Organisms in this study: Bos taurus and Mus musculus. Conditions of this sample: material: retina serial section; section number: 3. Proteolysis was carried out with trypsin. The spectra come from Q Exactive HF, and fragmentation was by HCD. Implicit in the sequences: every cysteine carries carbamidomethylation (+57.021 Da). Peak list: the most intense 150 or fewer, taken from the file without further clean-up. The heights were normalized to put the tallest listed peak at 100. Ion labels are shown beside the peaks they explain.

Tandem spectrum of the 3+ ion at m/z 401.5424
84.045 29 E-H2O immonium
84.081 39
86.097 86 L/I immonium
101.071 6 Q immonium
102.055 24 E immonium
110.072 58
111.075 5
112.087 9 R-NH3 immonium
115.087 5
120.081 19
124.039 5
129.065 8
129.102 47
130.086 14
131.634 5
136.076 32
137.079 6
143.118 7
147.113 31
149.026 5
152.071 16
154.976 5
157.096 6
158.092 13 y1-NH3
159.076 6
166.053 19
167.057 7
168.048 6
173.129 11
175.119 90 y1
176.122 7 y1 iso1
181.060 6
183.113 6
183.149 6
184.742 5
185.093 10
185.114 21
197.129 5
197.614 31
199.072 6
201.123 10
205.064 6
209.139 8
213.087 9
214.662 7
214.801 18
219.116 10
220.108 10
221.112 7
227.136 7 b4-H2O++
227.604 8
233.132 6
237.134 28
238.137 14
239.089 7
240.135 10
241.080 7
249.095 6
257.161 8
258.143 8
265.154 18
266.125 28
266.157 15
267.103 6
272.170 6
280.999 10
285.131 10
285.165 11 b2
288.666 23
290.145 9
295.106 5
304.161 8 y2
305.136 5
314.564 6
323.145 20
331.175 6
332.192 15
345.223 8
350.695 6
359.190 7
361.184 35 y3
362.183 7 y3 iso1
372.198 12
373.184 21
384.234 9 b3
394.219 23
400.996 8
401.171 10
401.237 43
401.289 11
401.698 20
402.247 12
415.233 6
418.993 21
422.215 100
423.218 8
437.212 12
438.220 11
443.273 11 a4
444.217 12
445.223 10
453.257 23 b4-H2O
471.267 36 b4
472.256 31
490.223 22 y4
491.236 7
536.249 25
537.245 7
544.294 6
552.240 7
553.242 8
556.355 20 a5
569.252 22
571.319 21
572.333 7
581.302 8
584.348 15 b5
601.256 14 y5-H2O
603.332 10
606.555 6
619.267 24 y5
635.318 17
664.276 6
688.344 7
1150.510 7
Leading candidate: RQVSIEEGER - 99%
Modified residues: none | Formula: C48H83N17O19 | Error: +0.2 ppm | Intensity explained: 27% | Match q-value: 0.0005 | Measured neutral mass: 1201.605 Da | Residues the ladder does not order: R1-Q2